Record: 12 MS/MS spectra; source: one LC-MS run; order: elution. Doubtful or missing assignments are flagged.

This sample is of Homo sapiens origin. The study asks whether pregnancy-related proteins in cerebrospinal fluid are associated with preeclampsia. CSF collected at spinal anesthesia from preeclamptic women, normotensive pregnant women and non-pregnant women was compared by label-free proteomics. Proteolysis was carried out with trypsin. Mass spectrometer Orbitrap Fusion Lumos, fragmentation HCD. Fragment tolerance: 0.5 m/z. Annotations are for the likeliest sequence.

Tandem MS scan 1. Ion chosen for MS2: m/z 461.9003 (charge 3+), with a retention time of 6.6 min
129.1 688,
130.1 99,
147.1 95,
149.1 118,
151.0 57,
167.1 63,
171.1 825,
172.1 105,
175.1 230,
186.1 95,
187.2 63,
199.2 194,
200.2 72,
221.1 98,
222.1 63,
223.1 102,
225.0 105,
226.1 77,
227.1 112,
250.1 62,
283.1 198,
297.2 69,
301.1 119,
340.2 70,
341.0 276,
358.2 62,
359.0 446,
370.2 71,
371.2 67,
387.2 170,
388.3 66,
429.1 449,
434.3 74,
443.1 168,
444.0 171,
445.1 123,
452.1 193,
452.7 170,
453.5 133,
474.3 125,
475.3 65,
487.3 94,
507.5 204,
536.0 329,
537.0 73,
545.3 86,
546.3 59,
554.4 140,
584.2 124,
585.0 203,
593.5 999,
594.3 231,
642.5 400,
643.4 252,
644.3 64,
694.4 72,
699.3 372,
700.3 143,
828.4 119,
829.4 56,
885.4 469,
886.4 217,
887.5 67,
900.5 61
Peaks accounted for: 175.1 y1+ +R, 387.2 y3+ +PD, 474.3 y4+ +S, 545.3 y5+ +A, 699.3 y7+ +GP, 828.4 y8+ +E, 885.4 y9+ +G, 507.5 y10++ +K, 536.0 y11++ +G, 593.5 y12++ +N(deam), 429.1 y13+++ +V, 199.2 b2+ +VV, 250.1 b5++ +N(deam)GK, 370.2 y3-NH3+, 434.3 y9-H2O++, 297.2 b3-NH3+, 171.1 a2+, 642.5 y6+ or y13++, 700.3 y7+ isotope, 829.4 y8+ isotope, 886.4 y9+ isotope
Interpretation: VVN(deam)GKGEGPASPDR
How sure: probable
Species: Homo sapiens | Order taken from the database: G8-P9, P12-D13

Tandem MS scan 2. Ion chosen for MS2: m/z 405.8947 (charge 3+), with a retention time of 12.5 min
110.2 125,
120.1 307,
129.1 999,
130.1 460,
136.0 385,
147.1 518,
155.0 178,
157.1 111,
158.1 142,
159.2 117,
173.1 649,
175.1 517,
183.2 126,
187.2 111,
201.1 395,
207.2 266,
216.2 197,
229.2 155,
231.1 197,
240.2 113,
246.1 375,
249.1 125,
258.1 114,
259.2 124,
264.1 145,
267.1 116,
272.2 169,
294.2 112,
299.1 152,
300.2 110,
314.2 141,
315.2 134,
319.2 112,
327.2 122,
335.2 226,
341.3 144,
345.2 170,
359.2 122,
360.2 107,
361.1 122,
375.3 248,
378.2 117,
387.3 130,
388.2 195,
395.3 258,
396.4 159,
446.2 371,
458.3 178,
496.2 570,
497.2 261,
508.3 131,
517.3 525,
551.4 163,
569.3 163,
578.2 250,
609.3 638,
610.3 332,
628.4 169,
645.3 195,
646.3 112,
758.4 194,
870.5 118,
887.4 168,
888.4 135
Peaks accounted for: 175.1 y1+ +R, 246.1 y2+ +A, 375.3 y3+ +Q(deam), 446.2 y4+ +A, 517.3 y5+ +A, 259.2 y5++, 645.3 y6+ +Q, 758.4 y7+ +L, 887.4 y8+ +E, 508.3 y9++ +K, 201.1 b2+ +LS, 458.3 b4+ +KE, 157.1 y1-H2O+, 158.1 y1-NH3+, 870.5 y8-NH3+, 173.1 a2+
Interpretation: LSKELQAAQ(deam)AR
How sure: confident
Species: Homo sapiens | Order taken from the database: L1-S2

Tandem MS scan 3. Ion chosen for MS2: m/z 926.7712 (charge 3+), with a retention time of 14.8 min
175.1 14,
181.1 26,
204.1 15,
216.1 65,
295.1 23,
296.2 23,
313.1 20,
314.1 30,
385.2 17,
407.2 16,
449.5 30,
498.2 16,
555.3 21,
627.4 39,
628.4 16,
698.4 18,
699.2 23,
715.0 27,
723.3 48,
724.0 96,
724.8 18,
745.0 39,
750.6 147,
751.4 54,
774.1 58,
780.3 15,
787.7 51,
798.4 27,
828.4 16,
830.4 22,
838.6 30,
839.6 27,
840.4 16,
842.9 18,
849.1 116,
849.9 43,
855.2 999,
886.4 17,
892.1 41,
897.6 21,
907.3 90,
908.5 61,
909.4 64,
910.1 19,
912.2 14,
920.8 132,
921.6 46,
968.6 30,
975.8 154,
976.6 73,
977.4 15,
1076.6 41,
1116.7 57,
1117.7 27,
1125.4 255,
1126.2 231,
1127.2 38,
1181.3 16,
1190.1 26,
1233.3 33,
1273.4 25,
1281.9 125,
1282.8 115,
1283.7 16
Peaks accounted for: 627.4 y5+, 555.3 y9++, 774.1 y14++, 838.6 y15++ +E, 907.3 y16++ +H, 975.8 y17++ +H, 1125.4 y20++ +PSD, 750.6 y20+++, 1233.3 y22++ +SQ(deam), 1281.9 y23++ +P, 855.2 y23+++, 216.1 b2+ +SQ, 313.1 b3+ +P, 295.1 b3-H2O+, 920.8 prec-H2O+++, 628.4 y5+ isotope
Interpretation: SQPSQ(deam)PSDHHETPPAAPDRNPQNIR isolated at M+1
How sure: likely
Also possible: SQPSQPSDHHETPPAAPDRN(deam)PQNIR isolated at M+1 - unlikely
Species: Homo sapiens

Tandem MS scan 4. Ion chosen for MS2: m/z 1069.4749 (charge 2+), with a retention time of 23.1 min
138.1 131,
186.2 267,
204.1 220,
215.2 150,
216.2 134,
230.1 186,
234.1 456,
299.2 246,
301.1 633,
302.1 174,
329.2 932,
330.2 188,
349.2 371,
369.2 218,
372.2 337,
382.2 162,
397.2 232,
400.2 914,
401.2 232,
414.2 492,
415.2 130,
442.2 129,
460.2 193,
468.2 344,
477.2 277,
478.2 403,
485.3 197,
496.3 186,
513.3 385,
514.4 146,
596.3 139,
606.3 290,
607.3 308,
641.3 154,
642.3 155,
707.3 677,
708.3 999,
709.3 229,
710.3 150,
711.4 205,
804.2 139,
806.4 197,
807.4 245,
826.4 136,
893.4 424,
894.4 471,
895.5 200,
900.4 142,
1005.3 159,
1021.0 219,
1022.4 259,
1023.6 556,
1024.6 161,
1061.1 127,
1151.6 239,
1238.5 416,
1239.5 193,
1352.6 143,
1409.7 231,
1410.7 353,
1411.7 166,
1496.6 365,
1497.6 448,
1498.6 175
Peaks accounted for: 234.1 y2+ +SK, 349.2 y3+ +D, 478.2 y4+ +Q(deam), 607.3 y5+ +E, 708.3 y6+ +T, 807.4 y7+ +V, 894.4 y8+ +S, 1023.6 y9+ +E, 1151.6 y10+ +Q, 1238.5 y11+ +S, 1410.7 y13+ +GN(deam), 1497.6 y14+ +S, 215.2 b2+ +VD, 329.2 b3+ +N, 400.2 b4+ +A, 513.3 b5+ +L, 641.3 b6+ +Q, 900.4 b9+ +SGN(deam), 460.2 y4-H2O+, 382.2 b4-H2O+, 496.3 b5-NH3+, 711.4 b7-NH3+, 301.1 a3+, 372.2 a4+, 485.3 a5+, 401.2 b4+ isotope, 514.4 b5+ isotope, 709.3 y6+ isotope, 895.5 y8+ isotope, 1024.6 y9+ isotope, 1239.5 y11+ isotope, 1411.7 y13+ isotope, 1498.6 y14+ isotope
Interpretation: VDNALQSGN(deam)SQESVTEQ(deam)DSK
How sure: possible
Also possible: VDNALQ(deam)SGNSQESVTEQ(deam)DSK - unlikely; VDNALQSGN(deam)SQ(deam)ESVTEQDSK - unlikely; VDNALQ(deam)SGNSQ(deam)ESVTEQDSK - unlikely
The doubt is over which residue is modified.

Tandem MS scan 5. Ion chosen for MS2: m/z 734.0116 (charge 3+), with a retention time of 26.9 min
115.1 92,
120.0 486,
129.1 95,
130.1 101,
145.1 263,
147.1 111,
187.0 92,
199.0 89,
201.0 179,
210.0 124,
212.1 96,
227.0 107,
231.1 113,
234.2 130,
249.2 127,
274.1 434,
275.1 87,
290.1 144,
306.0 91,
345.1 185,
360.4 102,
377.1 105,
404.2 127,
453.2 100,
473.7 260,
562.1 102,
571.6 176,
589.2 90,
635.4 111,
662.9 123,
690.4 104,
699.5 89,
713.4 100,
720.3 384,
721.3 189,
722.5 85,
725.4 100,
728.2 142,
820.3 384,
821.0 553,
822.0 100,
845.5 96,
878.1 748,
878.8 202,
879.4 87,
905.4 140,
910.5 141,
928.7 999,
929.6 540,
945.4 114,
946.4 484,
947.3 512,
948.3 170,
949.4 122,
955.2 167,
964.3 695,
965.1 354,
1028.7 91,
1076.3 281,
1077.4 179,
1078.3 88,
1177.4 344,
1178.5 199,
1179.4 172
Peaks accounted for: 147.1 y1+ +K, 234.2 y2+ +S, 720.3 y6+, 946.4 y8+ +PE, 473.7 y8++, 820.3 y15++, 878.1 y16++ +D, 928.7 y17++ +T, 964.3 y18++ +A, 1028.7 y19++ +E, 145.1 b2+ +SG, 274.1 b3+ +E, 345.1 b4+ +A, 845.5 b9+, 571.6 b12++ +PQA, 910.5 b18-H2O++, 728.2 prec-H2O+++, 721.3 y6+ isotope
Interpretation: SGEATDGARPQALPEPMQ(deam)ESK
How sure: probable
Species: Homo sapiens | Order taken from the database: S1-G2, G7-R9, P10-A12, P14-E15, P16-E19

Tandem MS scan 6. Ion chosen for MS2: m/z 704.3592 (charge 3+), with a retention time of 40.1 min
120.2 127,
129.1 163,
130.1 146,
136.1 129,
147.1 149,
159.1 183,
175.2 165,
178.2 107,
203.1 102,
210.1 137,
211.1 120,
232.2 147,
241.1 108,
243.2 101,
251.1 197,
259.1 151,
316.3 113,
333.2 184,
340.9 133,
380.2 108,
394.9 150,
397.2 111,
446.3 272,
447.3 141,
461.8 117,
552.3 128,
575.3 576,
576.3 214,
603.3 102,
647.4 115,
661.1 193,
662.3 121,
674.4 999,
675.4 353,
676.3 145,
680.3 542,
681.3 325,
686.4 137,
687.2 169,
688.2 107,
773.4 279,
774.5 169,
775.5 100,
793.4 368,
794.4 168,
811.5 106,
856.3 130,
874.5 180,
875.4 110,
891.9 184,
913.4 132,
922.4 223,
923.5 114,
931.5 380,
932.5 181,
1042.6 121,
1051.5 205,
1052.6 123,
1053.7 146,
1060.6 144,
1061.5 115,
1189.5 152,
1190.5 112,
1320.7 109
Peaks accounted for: 175.2 y1+ +R, 232.2 y2+ +G, 333.2 y3+ +T, 446.3 y4+ +L, 575.3 y5+ +E, 674.4 y6+ +V, 773.4 y7+ +V, 874.5 y8+ +T, 931.5 y9+ +G, 1060.6 y10+ +E, 1189.5 y11+ +E, 251.1 b2+ +LH, 241.1 b4++ +TE, 552.3 b5+ +A, 680.3 b6+ +Q, 340.9 b6++, 793.4 b7+ +I, 397.2 b7++, 922.4 b8+ +Q(deam), 461.8 b8++, 1051.5 b9+ +E, 1042.6 y10-H2O+, 576.3 y5+ isotope, 675.4 y6+ isotope, 774.5 y7+ isotope, 794.4 b7+ isotope, 875.4 y8+ isotope, 923.5 b8+ isotope, 932.5 y9+ isotope, 1052.6 b9+ isotope, 1061.5 y10+ isotope, 1190.5 y11+ isotope
Interpretation: LHTEAQIQ(deam)EEGTVVELTGR
How sure: probable
Species: Homo sapiens | Order taken from the database: L1-H2, T3-E4

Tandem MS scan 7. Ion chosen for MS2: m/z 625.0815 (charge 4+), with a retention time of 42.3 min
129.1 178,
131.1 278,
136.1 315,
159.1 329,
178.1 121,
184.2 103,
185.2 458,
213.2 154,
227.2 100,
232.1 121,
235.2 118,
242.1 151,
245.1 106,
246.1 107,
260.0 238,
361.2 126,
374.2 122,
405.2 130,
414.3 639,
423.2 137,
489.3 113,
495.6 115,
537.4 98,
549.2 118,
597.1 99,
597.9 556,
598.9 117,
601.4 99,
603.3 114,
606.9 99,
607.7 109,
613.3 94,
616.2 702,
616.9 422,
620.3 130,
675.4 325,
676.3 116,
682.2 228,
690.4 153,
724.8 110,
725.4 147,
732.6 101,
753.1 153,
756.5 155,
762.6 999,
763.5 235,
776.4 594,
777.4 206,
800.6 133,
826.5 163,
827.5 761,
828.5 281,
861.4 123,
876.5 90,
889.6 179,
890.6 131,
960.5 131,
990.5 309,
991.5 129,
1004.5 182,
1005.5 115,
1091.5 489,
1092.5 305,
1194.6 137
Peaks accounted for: 361.2 y3+ +VSR, 603.3 y5+ +IE, 732.6 y6+ +E, 861.4 y7+ +Q(deam), 960.5 y8+ +V, 1194.6 y10+ +PH, 597.9 y10++, 776.4 y13++ +NLE, 682.2 y17+++, 724.8 y19+++ +GA, 762.6 y20+++ +L, 213.2 b2+ +VI, 1004.5 b18++, 245.1 y2-NH3+, 185.2 a2+
Interpretation: VILGAHQEVNLEPHVQ(deam)EIEVSR
How sure: confident
Species: Homo sapiens | Order taken from the database: V1-I2, G4-A5, H6-V9, N10-E12, P13-H14, V20-R22

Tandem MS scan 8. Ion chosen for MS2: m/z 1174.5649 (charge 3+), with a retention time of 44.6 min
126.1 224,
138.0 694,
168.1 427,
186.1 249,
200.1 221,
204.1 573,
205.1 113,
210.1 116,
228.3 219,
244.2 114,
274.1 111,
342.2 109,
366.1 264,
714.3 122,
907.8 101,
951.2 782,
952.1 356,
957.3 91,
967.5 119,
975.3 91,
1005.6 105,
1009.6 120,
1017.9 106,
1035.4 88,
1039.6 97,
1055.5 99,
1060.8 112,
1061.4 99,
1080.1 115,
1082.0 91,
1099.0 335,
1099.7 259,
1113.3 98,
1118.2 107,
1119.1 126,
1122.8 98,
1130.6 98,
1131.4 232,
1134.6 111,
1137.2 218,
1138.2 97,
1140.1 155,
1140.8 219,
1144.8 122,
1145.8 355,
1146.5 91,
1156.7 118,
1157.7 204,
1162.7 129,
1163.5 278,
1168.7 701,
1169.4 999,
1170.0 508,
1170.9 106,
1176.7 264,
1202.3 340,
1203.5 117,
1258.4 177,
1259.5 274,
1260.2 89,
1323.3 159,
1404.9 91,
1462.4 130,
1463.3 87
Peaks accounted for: 1005.6 y8+, 1134.6 y9+ +E, 951.2 y16++, 1145.8 y19++ +C(cam)LD, 1202.3 y20++ +L, 1323.3 y22++ +EL, 1404.9 y23++ +Y, 1462.4 y24++ +D, 975.3 y24+++, 1017.9 y25+++ +K, 1099.0 y27+++ +NE, 342.2 b3+ +NLN, 714.3 b6+ +EKD, 1259.5 b21++, 210.1 b2-H2O+, 200.1 a2+, 228.3 b2+ or y2-H2O+, 1168.7 prec-H2O+++
Interpretation: NLNEKDYELLC(cam)LDGTRKPVEEYAN(deam)C(cam)HLAR
How sure: likely

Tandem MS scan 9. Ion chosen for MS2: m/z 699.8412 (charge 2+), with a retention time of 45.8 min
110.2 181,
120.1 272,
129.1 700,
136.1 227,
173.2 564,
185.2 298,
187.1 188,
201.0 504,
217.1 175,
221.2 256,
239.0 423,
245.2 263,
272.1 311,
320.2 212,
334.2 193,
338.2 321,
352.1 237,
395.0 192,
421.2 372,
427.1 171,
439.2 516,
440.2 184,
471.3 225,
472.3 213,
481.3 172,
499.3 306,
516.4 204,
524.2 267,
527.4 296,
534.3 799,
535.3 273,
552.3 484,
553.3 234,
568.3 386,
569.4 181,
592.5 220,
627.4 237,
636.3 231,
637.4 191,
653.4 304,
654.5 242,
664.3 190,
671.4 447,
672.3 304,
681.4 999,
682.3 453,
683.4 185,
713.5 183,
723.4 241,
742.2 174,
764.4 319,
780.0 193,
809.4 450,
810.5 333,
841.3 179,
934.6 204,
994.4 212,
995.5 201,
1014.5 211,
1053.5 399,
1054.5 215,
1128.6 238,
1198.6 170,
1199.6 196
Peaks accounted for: 1014.5 y9+, 1198.6 y11+ +AL, 201.0 b2+ +TV, 272.1 b3+ +A, 742.2 b8+, 129.1 y1-H2O+, 173.2 a2+, 120.1 imm. F
Interpretation: TVALGSNVEFMCK
How sure: unlikely
Also possible: KAC(cam)DELELHQR - unlikely
Another sequence also explains some of the peaks.

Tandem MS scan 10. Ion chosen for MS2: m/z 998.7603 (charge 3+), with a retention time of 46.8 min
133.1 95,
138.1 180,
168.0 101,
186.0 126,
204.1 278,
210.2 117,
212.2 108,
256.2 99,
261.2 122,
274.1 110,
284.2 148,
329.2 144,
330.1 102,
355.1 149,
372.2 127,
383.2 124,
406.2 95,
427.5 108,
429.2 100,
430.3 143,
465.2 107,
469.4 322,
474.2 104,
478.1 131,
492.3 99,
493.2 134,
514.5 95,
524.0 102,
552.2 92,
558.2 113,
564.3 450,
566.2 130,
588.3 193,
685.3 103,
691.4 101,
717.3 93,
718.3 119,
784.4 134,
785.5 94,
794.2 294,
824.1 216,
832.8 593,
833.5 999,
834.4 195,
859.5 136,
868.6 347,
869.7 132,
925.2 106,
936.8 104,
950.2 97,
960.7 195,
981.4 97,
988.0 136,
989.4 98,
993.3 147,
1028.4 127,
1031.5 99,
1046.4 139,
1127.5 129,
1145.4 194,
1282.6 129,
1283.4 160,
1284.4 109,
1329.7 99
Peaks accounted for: 204.1 y2+ +GK, 261.2 y3+ +G, 465.2 y5+ +GF, 566.2 y6+ +T, 950.2 y9+ +C(cam)SH, 1282.6 y12+ +GC(cam)D, 691.4 y13++ +V, 784.4 y15++ +GE, 832.8 y16++ +P, 868.6 y17++ +A, 925.2 y18++ +L, 960.7 y28+++, 212.2 b2+ +NP, 372.2 b3+ +C(cam), 558.2 b5+ +AN(deam), 1046.4 b10+, 1145.4 b11+ +V, 1329.7 b13+ +LA, 186.0 y2-H2O+, 685.3 y7-H2O+, 355.1 b3-NH3+, 1028.4 b10-H2O+, 1127.5 b11-H2O+
Interpretation: NPC(cam)AN(deam)GGLC(cam)TVLAPGEVGC(cam)DC(cam)SHTGFGGK isolated at M+1
How sure: probable
Species: Homo sapiens | Order taken from the database: A4-N5, G6-T10, G15-E16, G18-D20, C21-H23, G25-F26, G28-K29

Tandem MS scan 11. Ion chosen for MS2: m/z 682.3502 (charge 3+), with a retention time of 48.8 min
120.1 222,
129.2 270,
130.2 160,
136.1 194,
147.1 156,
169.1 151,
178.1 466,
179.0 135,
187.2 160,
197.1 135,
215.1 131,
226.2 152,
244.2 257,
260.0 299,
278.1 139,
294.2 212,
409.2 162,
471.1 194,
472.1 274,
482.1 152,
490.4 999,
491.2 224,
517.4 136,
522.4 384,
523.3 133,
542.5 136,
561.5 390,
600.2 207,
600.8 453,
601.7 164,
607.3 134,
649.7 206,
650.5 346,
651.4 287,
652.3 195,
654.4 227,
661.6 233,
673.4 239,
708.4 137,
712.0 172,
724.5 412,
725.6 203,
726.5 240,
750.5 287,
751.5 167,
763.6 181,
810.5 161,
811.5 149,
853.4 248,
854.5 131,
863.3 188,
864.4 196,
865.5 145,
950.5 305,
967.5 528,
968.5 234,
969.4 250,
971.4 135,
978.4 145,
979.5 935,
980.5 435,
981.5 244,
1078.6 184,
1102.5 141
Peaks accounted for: 147.1 y1+ +K, 294.2 y2+ +F, 490.4 y4+ +PV, 561.5 y5+ +A, 724.5 y6+ +Y, 853.4 y7+ +E, 967.5 y8+ +N, 409.2 b4+, 522.4 b5+ +I, 750.5 b7+ +Q(deam)V, 864.4 b8+ +N, 979.5 b9+ +D, 1078.6 b10+ +V, 661.6 b12++ +NE, 129.2 y1-H2O+, 244.2 a3+, 120.1 imm. F, 136.1 imm. Y, 491.2 y4+ isotope, 523.3 b5+ isotope, 725.6 y6+ isotope, 751.5 b7+ isotope, 854.5 y7+ isotope, 968.5 y8+ isotope, 980.5 b9+ isotope
Interpretation: ATVHIQ(deam)VNDVNEYAPVFK
How sure: likely
Also possible: ATVHIQVN(deam)DVNEYAPVFK - unlikely
The doubt is over which residue is modified.
Species: Homo sapiens

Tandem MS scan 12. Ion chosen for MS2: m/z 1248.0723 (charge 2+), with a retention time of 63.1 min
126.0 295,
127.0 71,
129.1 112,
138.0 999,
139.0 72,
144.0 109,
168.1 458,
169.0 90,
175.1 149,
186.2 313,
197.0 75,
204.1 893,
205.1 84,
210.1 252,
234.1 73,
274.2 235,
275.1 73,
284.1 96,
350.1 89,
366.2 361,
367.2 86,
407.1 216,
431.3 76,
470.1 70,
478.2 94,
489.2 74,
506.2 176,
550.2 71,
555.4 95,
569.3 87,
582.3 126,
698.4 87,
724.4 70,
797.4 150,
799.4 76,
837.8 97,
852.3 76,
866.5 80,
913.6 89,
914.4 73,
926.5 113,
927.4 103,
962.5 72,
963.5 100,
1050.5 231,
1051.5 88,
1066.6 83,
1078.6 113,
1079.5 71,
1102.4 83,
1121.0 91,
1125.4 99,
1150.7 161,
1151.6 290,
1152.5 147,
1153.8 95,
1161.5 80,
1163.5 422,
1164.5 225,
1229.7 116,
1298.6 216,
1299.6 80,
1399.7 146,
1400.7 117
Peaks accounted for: 175.1 y1+ +R, 963.5 y9+, 1050.5 y10+ +S, 1151.6 y11+ +T, 1298.6 y12+ +F, 1399.7 y13+ +T, 350.1 b3+ +DYA, 407.1 b4+ +G, 506.2 b5+ +V, 926.5 b9+, 489.2 b5-NH3+, 478.2 a5+, 1051.5 y10+ isotope, 1152.5 y11+ isotope, 1299.6 y12+ isotope, 1400.7 y13+ isotope
Interpretation: DYAGVFSDAGLTFTSSSGQQTAQ(deam)R
How sure: unlikely
Also possible: DYAGVFSDAGLTFTSSSGQQ(deam)TAQR - unlikely; DYAGVFSDAGLTFTSSSGQ(deam)QTAQR - unlikely
The doubt is over which residue is modified.
Species: Homo sapiens